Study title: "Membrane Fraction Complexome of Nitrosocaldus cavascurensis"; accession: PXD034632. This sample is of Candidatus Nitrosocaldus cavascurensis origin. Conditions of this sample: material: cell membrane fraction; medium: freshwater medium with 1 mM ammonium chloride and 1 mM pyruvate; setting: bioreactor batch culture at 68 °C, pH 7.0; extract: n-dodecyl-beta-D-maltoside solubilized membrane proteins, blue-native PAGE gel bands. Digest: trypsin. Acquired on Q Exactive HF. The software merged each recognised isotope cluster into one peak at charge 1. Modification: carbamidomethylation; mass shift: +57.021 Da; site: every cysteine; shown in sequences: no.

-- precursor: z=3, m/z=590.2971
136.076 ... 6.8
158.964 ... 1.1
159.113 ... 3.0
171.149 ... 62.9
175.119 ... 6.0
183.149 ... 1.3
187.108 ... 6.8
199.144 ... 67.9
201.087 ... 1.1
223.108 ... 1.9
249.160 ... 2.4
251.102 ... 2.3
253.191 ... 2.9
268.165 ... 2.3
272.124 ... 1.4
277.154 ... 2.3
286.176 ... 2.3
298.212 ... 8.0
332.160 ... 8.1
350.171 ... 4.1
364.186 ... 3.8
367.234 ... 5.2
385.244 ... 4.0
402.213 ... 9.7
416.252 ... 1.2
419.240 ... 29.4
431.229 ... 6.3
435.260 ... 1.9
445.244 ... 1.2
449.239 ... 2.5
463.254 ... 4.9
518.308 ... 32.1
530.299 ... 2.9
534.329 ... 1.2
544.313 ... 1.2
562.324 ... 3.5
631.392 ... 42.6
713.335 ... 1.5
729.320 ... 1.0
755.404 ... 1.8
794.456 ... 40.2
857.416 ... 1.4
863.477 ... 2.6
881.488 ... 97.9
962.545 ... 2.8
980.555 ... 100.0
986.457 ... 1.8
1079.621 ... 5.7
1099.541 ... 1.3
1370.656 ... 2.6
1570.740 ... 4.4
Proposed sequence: VVAEAAELEKYFEDR
Posterior probability: 99%
Theoretical neutral mass: 1767.8679 Da
Precursor mass error: +0.9 ppm
Explained intensity: 26%
Organism: Candidatus Nitrosocaldus
Observed mass: 1767.869 Da
Order not fixed by the main ion series: A3-E4, A5-E7, Y11-D14
Peak annotations:
199.14 b2
171.15 a2
136.08 Y immonium
175.12 y1
1570.74 y13
1370.66 y11
986.46 y7
272.12 internal AEA
857.42 y6
1099.54 y8
729.32 y5